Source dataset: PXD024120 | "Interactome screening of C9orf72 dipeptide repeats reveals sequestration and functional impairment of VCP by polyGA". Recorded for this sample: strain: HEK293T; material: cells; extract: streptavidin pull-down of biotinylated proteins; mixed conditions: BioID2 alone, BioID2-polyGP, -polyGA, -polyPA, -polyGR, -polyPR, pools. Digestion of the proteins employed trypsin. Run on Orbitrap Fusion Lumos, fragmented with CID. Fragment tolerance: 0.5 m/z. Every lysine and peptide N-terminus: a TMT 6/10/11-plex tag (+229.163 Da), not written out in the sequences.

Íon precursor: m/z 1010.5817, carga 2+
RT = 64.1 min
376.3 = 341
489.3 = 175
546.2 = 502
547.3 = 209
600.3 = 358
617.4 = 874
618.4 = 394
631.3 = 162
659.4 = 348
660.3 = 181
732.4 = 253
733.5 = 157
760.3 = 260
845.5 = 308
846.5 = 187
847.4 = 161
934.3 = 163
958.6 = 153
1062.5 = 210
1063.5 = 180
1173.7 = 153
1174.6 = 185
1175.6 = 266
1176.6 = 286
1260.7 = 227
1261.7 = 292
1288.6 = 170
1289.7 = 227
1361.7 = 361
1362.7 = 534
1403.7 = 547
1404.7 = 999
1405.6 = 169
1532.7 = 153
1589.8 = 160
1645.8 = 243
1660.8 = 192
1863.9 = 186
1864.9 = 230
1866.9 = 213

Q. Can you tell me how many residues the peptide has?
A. A total of 14 residues.

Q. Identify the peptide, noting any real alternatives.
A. {"MANITSSQILDQLK": 0.99}

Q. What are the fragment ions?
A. y1 (376.3) | y2 (489.3) | b3 (546.2) | b3 13C (547.3) | y3-NH3 (600.3) | y3 (617.4) | y3 13C (618.4) | a4 (631.3) | b4 (659.4) | b4 13C (660.3) | y4 (732.4) | y4 13C (733.5) | b5 (760.3) | y5 (845.5) | y5 13C (846.5) | b6 (847.4) | b7 (934.3) | y6 (958.6) | b8 (1062.5) | b8 13C (1063.5) | y8 (1173.7) | b9 (1175.6) | y9 (1260.7) | b10 (1288.6) | y10 (1361.7) | b11 (1403.7)

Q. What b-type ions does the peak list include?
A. b3, b4, b5, b6, b7, b8, b9, b10 and b11.

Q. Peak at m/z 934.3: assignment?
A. That's b7 at m/z 934.3, in other words the first 7 residues (MANITSS), charge 1+.

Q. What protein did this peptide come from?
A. Ubiquitin-associated protein 2 (UBAP2, Q5T6F2), residues 368 to 381.